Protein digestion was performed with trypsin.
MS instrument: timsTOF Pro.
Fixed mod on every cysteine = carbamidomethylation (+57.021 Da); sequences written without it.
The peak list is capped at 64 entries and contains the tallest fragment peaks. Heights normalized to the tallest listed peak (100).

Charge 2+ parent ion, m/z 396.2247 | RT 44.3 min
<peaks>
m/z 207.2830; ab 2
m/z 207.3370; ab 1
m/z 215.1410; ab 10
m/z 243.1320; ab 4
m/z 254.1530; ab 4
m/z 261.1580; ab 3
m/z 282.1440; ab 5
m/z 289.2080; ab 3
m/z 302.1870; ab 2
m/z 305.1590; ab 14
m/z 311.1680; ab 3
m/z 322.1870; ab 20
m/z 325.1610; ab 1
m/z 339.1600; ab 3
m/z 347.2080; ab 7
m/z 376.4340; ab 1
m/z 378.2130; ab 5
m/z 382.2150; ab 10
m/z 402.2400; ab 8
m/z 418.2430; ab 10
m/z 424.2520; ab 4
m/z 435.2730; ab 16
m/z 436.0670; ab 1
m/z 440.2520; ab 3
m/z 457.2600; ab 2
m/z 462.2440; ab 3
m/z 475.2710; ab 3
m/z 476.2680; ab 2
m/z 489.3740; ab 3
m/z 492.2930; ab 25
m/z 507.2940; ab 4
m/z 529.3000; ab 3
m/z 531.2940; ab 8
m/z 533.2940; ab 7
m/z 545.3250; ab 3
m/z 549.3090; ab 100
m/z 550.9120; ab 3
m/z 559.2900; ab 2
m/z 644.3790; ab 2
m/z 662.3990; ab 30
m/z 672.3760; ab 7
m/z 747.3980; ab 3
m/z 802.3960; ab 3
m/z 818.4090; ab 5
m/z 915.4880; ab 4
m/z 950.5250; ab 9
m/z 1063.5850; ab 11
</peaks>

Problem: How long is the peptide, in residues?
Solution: Its length is 7 residues.

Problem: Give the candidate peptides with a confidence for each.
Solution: ELGGLFR
Assignment confidence: very strong, 99%
Other contenders: none in contention

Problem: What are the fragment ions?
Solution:
- 215.14: a(2)
- 243.13: b(2)
- 261.16: internal LF
- 282.14: b(3)-H2O
- 305.16: y(2)-NH3
- 322.19: y(2)
- 339.16: b(4)-H2O
- 418.24: y(3)-NH3
- 435.27: y(3)
- 475.27: y(4)-NH3
- 492.29: y(4)
- 549.31: y(5)
- 662.40: y(6)

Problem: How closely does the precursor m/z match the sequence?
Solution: The deviation from the calculated m/z of 396.2241 is +1.4 ppm.

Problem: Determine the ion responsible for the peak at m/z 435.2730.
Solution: The ion at m/z 435.2730 is y(3), corresponding to the last 3 residues (LFR), charge 1+.

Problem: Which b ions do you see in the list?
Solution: b2.

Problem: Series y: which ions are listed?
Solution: y2, y3, y4, y5 and y6.